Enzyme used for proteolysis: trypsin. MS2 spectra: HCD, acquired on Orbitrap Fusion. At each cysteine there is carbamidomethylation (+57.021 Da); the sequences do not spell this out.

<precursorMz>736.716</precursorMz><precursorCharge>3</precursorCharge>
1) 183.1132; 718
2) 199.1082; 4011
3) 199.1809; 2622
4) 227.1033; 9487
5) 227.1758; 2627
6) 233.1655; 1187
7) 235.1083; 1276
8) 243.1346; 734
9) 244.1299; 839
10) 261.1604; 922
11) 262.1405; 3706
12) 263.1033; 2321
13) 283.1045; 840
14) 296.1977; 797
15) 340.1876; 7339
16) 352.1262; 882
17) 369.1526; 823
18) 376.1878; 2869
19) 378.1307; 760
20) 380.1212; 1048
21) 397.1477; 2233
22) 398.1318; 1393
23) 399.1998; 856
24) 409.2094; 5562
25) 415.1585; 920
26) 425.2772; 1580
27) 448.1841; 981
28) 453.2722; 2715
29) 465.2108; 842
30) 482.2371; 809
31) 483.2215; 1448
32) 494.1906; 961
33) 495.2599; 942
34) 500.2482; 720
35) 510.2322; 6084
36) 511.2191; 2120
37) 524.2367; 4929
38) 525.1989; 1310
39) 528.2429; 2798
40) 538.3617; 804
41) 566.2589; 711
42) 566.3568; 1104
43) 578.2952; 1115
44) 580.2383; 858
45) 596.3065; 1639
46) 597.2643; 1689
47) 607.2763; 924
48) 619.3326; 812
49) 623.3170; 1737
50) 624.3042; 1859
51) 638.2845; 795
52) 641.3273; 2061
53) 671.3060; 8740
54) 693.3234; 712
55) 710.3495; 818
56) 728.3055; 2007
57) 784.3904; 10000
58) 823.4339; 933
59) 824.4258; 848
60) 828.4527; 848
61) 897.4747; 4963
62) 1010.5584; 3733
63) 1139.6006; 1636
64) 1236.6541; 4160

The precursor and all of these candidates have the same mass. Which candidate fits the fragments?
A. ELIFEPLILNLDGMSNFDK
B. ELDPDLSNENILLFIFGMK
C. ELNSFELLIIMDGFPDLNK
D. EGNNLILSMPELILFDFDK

D fits best. Matched b and y ion counts: 3 for A, 2 for B, 2 for C and 12 for D.

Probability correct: 99%
Peak labels:
- internal PE-CO, 199.1082
- internal LI-CO, 199.1809
- internal PE, 227.1033
- internal LI, 227.1758
- internal LF-CO, 233.1655
- internal FD-CO, 235.1083
- internal EL, 243.1346
- y2-H2O, 244.1299
- internal LF, 261.1604
- y2, 262.1405
- internal FD, 263.1033
- b3-H2O, 283.1045
- internal PEL, 340.1876
- internal LFD, 376.1878
- internal DFD, 378.1307
- b4-H2O, 397.1477
- b4-NH3, 398.1318
- internal GNNL, 399.1998
- y3, 409.2094
- b4, 415.1585
- internal PELI, 453.2722
- a5, 500.2482
- b5-H2O, 510.2322
- b5-NH3, 511.2191
- y4, 524.2367
- internal FDFD, 525.1989
- b5, 528.2429
- internal PELIL, 566.3568
- b6-H2O, 623.3170
- b6-NH3, 624.3042
- b6, 641.3273
- y5, 671.3060
- y6, 784.3904
- b8-H2O, 823.4339
- y7, 897.4747
- y8, 1010.5584
- y9, 1139.6006
- y10, 1236.6541